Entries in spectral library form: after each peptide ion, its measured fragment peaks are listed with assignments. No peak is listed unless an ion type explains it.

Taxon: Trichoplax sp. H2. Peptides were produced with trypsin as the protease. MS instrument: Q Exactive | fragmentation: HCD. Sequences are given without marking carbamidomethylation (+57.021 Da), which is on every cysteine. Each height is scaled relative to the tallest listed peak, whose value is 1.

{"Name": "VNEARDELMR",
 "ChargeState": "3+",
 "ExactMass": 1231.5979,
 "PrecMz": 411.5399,
 "msms": [[86.097, 0.54, "imm. L/I"], [87.056, 0.04, "imm. N"], [102.055, 0.05, "imm. E"], [104.053, 0.13, "imm. M"], [112.087, 0.04, "imm. R-NH3"], [158.092, 0.09, "y1-NH3"], [175.119, 0.43, "y1"], [186.123, 0.03, "a2"], [197.092, 0.12, "b2-NH3"], [214.118, 0.06, "b2"], [244.093, 0.05, "NE internal"], [289.132, 0.10, "y2-NH3"], [306.159, 0.13, "y2"], [419.242, 0.17, "y3"], [445.728, 0.75, "y7^2+"], [501.243, 0.15, "y8-H2O^2+"], [510.251, 0.48, "y8^2+"], [548.285, 0.12, "y4"], [558.759, 0.48, "y9-NH3^2+"], [567.272, 1.00, "y9^2+"], [663.308, 0.06, "y5"]]}
Conf.: 0.99